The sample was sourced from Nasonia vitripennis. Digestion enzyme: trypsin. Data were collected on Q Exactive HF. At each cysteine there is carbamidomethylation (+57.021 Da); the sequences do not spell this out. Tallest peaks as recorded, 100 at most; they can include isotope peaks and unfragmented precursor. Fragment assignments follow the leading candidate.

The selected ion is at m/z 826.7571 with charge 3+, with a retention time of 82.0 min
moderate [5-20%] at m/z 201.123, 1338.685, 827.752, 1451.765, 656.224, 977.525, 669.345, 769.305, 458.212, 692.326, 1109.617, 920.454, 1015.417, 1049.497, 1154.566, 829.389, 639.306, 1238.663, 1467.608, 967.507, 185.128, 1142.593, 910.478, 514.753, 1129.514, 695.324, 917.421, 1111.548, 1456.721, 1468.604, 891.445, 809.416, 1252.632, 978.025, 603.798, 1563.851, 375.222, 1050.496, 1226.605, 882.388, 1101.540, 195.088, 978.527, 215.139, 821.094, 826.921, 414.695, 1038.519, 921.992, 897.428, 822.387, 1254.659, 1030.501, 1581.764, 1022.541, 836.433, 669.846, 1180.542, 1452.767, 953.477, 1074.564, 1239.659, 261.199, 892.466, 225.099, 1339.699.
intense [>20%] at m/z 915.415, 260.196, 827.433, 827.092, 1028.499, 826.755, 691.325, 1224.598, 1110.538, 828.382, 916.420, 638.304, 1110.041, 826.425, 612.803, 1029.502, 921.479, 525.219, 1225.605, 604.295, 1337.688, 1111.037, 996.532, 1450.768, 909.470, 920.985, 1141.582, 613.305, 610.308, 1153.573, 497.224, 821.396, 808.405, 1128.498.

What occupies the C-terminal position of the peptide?
Lysine, K.

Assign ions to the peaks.
| m/z | ion |
|---|---|
| 260.196 | y2 +LK |
| 375.222 | y3 +D |
| 604.295 | y6 +GGD |
| 691.325 | y7 +S |
| 828.382 | y8 +H |
| 414.695 | y8++ |
| 915.415 | y9 +S |
| 458.212 | y9++ |
| 1028.499 | y10 +I |
| 514.753 | y10++ |
| 1141.582 | y11 +L |
| 1254.659 | y12 +L |
| 1456.721 | y14 +SD |
| 892.466 | y17++ +LTL |
| 920.985 | y18++ +G |
| 977.525 | y19++ +L |
| 1074.564 | y21++ +GH |
| 525.219 | b5 |
| 638.304 | b6 +L |
| 695.324 | b7 +G |
| 808.405 | b8 +L |
| 1022.541 | b10 +TL |
| 1224.598 | b12 +SD |
| 612.803 | b12++ |
| 1337.688 | b13 +L |
| 669.345 | b13++ |
| 1450.768 | b14 +L |
| 1563.851 | b15 +I |
| 1110.041 | b22++ |
| 891.445 | b9-H2O |
| 603.798 | b12-H2O++ |
| 497.224 | a5 |
| 610.308 | a6 |
| 826.755 | parent+++ |
| 195.088 | internal-GH |
| 201.123 | internal-LS |
| 215.139 | internal-LT |
| 225.099 | internal-SH |
| 261.199 | y2 iso1 |
| 613.305 | b12++ iso1 |
| 639.306 | b6 iso1 |
| 669.846 | b13++ iso1 |
| 692.326 | y7 iso1 |
| 827.092 | parent+++ iso1 |
| 827.433 | parent+++ iso2 |
| 829.389 | y8 iso1 |
| 916.420 | y9 iso1 |
| 917.421 | y9 iso2 |
| 921.479 | y18++ iso1 |
| 978.025 | y19++ iso1 |
| 978.527 | y19++ iso2 |
| 1029.502 | y10 iso1 |
| 1030.501 | y10 iso2 |
| 1110.538 | b22++ iso1 |
| 1111.037 | b22++ iso2 |
| 1111.548 | b22++ iso3 |
| 1142.593 | y11 iso1 |
| 1225.605 | b12 iso1 |
| 1226.605 | b12 iso2 |
| 1338.685 | b13 iso1 |
| 1339.699 | b13 iso2 |
| 1451.765 | b14 iso1 |
| 1452.767 | b14 iso2 |

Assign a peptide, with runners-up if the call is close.
SGWGHLGLTLSDLLISHSGGDDLK (99%)

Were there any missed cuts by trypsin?
None present.